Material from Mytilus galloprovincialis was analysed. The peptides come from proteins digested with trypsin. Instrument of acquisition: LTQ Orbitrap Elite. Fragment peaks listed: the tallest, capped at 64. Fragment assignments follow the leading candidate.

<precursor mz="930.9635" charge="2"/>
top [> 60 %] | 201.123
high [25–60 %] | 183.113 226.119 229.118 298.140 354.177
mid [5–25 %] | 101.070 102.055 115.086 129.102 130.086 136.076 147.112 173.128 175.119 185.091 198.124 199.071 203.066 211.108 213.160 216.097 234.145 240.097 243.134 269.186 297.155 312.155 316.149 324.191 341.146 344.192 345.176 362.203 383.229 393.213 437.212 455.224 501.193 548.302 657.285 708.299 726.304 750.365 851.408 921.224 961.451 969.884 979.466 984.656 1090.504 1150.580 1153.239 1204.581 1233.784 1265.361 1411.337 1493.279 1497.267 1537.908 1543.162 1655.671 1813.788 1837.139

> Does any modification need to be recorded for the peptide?
None.

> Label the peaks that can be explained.
147.11: y1, 234.15: y2, 362.20: y3, 548.30: y5, 750.37: y7, 851.41: y8, 979.47: y9, 1204.58: y11, 229.12: b2, 129.10: y1-H2O, 130.09: y1-NH3, 344.19: y3-H2O, 345.18: y3-NH3, 961.45: y9-H2O, 1090.50: y10-NH3, 211.11: b2-H2O, 324.19: b3-H2O, 102.06: a1, 201.12: a2, 198.12: int PQ-CO, 203.07: int DS, 213.16: int VL, 216.10: int QS, 226.12: int PQ, 298.14: int LDS-H2O, 316.15: int LDS, 354.18: int PQQ, 455.22: int PQQT, 657.29: int PQQTSD, 101.07: Imm-Q

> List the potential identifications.
EVLDSLPQQTSDSVQSK 99%